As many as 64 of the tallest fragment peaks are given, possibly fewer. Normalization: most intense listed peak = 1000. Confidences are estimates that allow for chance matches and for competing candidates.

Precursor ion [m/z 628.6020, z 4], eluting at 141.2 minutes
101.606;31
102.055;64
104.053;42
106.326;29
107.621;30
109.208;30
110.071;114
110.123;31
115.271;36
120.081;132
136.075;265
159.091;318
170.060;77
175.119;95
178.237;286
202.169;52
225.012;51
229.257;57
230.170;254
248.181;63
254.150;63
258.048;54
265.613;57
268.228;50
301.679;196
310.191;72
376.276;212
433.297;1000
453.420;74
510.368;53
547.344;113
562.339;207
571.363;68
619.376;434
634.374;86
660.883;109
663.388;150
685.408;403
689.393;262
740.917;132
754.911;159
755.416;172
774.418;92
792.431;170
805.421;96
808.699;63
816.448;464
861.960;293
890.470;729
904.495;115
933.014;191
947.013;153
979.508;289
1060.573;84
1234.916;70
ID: [TMT6plex]-GFLSAEEK[TMT6plex]GMVN[Deamidated]GLWGK[TMT6plex], 98%
Calculated monoisotopic mass: 2510.3812 Da
Matched intensity: 59%
Protein's organism: Felis catus
Precursor neutral mass: 2510.379 Da
Annotated peaks:
101.606;31 unknown
102.055;64 imm E
104.053;42 imm M
106.326;29 unknown
107.621;30 unknown
109.208;30 unknown
110.071;114 unknown
110.123;31 unknown
115.271;36 unknown
120.081;132 imm F
136.075;265 unknown
159.091;318 imm W
170.060;77 unknown
175.119;95 unknown
178.237;286 unknown
202.169;52 unknown
225.012;51 unknown
229.257;57 unknown
230.170;254 tag ion
248.181;63 unknown
254.150;63 unknown
258.048;54 unknown
265.613;57 unknown
268.228;50 unknown
301.679;196 y3-NH3++
310.191;72 y3++
376.276;212 y1
433.297;1000 y2
453.420;74 unknown
510.368;53 unknown
547.344;113 b3
562.339;207 unknown
571.363;68 unknown
619.376;434 y3
634.374;86 b4
660.883;109 b8++
663.388;150 unknown
685.408;403 unknown
689.393;262 b9++
740.917;132 unknown
754.911;159 b10++
755.416;172 b10++ 13C
774.418;92 unknown
792.431;170 unknown
805.421;96 unknown
808.699;63 unknown
816.448;464 b6-H2O
861.960;293 b12++
890.470;729 b13++
904.495;115 unknown
933.014;191 unknown
947.013;153 b14++
979.508;289 unknown
1060.573;84 unknown
1234.916;70 unknown

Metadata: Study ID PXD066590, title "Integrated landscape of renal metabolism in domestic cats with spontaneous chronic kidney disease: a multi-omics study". Sample origin: Felis catus. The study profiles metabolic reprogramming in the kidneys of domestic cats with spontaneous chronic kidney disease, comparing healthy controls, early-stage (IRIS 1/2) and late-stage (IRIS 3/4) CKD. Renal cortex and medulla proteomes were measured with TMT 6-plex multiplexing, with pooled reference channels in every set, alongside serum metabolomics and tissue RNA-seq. Sample details: material: kidney medulla. Digestion enzyme: trypsin. Spectra from Orbitrap Fusion Lumos.